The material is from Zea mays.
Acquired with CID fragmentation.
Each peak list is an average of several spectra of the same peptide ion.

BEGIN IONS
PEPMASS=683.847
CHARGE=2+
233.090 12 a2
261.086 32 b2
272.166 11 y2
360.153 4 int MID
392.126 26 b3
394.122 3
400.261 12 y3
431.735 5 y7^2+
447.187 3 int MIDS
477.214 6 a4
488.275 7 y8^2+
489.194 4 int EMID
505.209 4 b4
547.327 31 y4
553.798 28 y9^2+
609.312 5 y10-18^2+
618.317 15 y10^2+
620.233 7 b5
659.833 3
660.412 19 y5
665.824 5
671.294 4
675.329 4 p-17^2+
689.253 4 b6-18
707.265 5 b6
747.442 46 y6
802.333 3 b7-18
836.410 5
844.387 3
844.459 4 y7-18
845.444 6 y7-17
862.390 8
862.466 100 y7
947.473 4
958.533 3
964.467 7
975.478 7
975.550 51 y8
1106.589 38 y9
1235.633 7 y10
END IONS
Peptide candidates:
* MEMIDSLFKPR (confidence 0.99)
Molecular formula: C60H99N15O17S2
Calculated monoisotopic mass: 1365.6785 Da
Intensity explained: 90%